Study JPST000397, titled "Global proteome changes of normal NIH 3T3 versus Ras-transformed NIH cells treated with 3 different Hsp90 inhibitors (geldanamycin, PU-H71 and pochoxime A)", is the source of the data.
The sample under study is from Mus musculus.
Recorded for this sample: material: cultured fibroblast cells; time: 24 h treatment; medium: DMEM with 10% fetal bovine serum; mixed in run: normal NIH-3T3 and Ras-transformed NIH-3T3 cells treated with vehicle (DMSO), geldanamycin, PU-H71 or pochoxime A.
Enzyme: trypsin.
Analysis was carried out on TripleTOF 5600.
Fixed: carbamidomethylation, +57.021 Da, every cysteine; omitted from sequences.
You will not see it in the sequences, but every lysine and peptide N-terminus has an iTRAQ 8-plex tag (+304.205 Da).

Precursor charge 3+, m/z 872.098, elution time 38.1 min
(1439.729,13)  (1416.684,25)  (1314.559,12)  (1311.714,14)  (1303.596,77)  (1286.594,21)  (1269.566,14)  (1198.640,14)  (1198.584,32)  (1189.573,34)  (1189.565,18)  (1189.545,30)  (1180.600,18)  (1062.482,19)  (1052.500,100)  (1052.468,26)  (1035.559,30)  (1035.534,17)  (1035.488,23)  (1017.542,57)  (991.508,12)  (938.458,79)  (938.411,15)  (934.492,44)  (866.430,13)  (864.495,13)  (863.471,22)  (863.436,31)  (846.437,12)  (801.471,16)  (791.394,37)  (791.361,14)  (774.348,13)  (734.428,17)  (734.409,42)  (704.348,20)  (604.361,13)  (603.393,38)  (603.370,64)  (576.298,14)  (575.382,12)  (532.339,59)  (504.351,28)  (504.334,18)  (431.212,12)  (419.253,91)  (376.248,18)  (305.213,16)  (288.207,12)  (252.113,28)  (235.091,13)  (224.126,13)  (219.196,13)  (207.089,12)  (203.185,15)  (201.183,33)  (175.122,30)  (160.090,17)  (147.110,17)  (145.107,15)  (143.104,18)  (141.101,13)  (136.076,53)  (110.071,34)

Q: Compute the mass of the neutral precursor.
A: Applying (m/z − 1.00728) × 3 yields 2613.272 Da.

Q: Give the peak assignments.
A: 110.071 is imm H | 136.076 is imm Y | 175.122 is y(1) | 288.207 is y(2) | 305.213 is cleaved tag | 419.253 is b(1) | 431.212 is y(3)-NH3 | 504.351 is a(2) | 532.339 is b(2) | 575.382 is a(3) | 576.298 is y(4) | 603.370 is b(3) | 704.348 is y(5) | 734.409 is b(4) | 774.348 is y(6)-NH3 | 791.394 is y(6) | 846.437 is b(5)-NH3 | 863.471 is b(5) | 866.430 is prec-NH3^3+ | 934.492 is b(6) | 938.458 is y(7) | 1017.542 is b(7)-H2O | 1035.488 is y(8)-NH3 | 1035.534 is b(7) | 1052.500 is y(8) | 1180.600 is b(8)-H2O | 1189.545 is y(9) | 1198.584 is b(8) | 1286.594 is y(10)-NH3 | 1303.596 is y(10) | 1311.714 is b(9) | 1416.684 is y(11)

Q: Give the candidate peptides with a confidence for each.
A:
1. NLAMEATYINHNFSQQCLR (99%)

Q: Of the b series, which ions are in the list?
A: b1, b2, b3, b4, b5, b6, b7, b8 and b9.

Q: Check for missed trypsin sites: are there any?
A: The peptide contains none.

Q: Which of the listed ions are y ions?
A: y1, y2, y4, y5, y6, y7, y8, y9, y10 and y11.

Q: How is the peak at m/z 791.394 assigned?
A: Ion y(6) is the peak at m/z 791.394: the last 6 residues (SQQCLR), charge 1+.